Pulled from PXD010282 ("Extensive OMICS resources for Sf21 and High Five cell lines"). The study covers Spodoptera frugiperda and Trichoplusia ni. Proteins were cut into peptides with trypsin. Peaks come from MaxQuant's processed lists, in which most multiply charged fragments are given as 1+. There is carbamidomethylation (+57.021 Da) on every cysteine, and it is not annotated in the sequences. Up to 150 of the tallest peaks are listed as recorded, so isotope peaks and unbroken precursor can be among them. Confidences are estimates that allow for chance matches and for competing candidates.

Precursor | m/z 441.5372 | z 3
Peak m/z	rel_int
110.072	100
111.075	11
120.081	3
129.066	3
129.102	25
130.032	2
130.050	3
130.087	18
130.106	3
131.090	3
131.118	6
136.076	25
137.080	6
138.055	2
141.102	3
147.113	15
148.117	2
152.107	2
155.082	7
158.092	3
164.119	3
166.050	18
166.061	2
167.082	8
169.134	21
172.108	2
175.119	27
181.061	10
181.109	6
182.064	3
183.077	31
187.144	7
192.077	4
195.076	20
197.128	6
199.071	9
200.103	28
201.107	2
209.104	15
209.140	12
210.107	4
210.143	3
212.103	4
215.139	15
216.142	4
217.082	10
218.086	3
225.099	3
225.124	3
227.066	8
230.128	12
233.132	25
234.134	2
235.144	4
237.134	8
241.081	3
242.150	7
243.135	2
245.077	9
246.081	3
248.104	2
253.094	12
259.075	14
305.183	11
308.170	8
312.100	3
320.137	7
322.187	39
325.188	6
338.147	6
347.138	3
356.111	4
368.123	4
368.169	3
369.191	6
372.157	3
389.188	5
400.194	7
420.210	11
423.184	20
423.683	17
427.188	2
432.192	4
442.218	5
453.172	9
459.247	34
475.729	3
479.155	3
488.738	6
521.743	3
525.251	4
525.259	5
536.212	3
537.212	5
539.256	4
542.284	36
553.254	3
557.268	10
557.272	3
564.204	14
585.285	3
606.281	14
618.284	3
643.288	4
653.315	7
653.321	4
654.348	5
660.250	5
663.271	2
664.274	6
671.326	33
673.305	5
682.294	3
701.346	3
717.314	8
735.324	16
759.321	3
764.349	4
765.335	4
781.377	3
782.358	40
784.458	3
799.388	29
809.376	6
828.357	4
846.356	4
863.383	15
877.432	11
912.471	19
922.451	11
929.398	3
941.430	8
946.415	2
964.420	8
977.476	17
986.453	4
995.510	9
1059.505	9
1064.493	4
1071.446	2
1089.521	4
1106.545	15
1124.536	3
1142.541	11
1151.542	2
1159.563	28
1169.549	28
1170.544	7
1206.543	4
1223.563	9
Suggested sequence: AQM[+15.9949]LQEM[+15.9949]HFR (99%)
Molecular formula: C55H87N17O17S2; Mass error: -0.7 ppm; Matched intensity: 36%; Precursor neutral mass: 1321.590 Da; Order not shown by the fragments: A1-Q2
Annotation:
110.072	imm(H)
111.075	imm(H) iso1
120.081	imm(F)
158.092	y(1)-NH3
172.108	a(2)
175.119	y(1)
183.077	b(2)-NH3
200.103	b(2)
201.107	b(2) iso1
230.128	y(3)++
322.187	y(2)
347.138	b(3)
368.169	y(5)++
389.188	internal-QM[+15.9949]L
400.194	y(6)-CH4SO++
432.192	y(6)++
459.247	y(3)
488.738	y(7)++
542.284	y(4)-CH4SO
553.254	y(8)-H2O++
606.281	y(4)
653.321	b(6)-CH4SO
671.326	y(5)-CH4SO
735.324	y(5)
799.388	y(6)-CH4SO
846.356	b(7)-H2O
863.383	y(6)
912.471	y(7)-CH4SO
1059.505	y(8)-CH4SO